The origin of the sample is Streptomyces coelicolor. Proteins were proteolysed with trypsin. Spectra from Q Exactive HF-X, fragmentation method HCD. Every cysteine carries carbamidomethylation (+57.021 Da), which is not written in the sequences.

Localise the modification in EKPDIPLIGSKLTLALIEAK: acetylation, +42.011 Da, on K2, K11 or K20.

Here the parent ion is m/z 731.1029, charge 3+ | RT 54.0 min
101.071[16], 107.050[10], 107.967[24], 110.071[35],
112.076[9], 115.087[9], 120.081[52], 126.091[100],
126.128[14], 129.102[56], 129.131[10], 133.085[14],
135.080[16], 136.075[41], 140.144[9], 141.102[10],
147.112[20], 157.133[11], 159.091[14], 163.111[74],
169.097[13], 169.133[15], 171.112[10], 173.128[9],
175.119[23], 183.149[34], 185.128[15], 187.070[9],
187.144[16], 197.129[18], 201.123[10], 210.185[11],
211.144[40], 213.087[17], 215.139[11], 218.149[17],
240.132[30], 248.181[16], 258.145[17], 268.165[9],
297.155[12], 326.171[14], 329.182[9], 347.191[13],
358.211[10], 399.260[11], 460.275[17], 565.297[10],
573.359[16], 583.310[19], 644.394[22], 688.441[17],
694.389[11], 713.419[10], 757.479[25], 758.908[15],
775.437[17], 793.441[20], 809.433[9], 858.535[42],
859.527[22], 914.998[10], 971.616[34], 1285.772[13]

The modified residue is K11: EKPDIPLIGSK[Acetyl]LTLALIEAK. There is a fit between b2 at 258.145, b5 at 583.310 and b7 at 793.441 and K11, and none between b2 at 258.145, b5 at 583.310 and b7 at 793.441 and K2. Fits K11, not K20: y7 at 757.479, y8 at 858.535 and y9 at 971.616.

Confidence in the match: 99%
Fragment ions: 147.11 -> y1, 218.15 -> y2, 347.19 -> y3, 460.28 -> y4, 573.36 -> y5, 644.39 -> y6, 757.48 -> y7, 858.54 -> y8, 971.62 -> y9, 1285.77 -> y12, 258.15 -> b2, 583.31 -> b5, 793.44 -> b7, 129.10 -> y1-H2O, 201.12 -> y2-NH3, 329.18 -> y3-H2O, 240.13 -> b2-H2O, 169.10 -> b3-H2O++, 565.30 -> b5-H2O, 775.44 -> b7-H2O, 326.17 -> internal-PDI, 399.26 -> internal-LTLA, 126.09 -> imm K(ac)-NH3